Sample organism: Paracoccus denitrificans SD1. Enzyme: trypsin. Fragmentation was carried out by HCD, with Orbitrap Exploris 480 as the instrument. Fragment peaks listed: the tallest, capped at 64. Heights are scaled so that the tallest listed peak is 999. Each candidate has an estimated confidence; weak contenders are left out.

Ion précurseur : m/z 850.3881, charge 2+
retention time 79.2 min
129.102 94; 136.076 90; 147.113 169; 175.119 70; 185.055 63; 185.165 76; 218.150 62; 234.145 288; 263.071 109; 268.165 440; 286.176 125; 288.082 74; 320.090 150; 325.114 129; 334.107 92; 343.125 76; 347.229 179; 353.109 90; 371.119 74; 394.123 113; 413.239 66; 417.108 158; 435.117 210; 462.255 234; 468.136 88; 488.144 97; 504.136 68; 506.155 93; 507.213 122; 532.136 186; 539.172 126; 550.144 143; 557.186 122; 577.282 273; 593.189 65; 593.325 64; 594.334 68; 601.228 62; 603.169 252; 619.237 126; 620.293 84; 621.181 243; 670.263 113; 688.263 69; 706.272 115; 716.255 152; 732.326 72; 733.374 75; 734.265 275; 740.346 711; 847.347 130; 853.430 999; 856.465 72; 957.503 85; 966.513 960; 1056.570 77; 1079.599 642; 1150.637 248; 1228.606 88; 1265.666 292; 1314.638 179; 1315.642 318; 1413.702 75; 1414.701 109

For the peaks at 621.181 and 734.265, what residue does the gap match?
Delta = 113.084; match: leucine or isoleucine (L/I) (residue mass 113.084).

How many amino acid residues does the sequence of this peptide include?
Residue count: 15.

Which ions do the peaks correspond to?
147.113 is y1+; 234.145 is y2+; 347.229 is y3+; 462.255 is y4+; 577.282 is y5+; 740.346 is y6+; 853.430 is y7+; 966.513 is y8+; 1079.599 is y9+; 1150.637 is y10+; 1265.666 is y11+; 288.082 is b3+; 435.117 is b4+; 550.144 is b5+; 621.181 is b6+; 734.265 is b7+; 847.347 is b8+; 129.102 is y1-H2O+; 371.119 is b4-CH4SO+; 417.108 is b4-H2O+; 532.136 is b5-H2O+; 557.186 is b6-CH4SO+; 603.169 is b6-H2O+; 670.263 is b7-CH4SO+; 716.255 is b7-H2O+; 593.189 is a6+; 706.272 is a7+; 263.071 is int M[Oxidation]D; 320.090 is int N[Deamidated]GM[Oxidation]; 334.107 is int M[Oxidation]DA; 394.123 is int YDD; 413.239 is int DALI; 136.076 is Y immonium

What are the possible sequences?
{"DN[Deamidated]GM[Oxidation]DALIIYDDLSK": "98%"}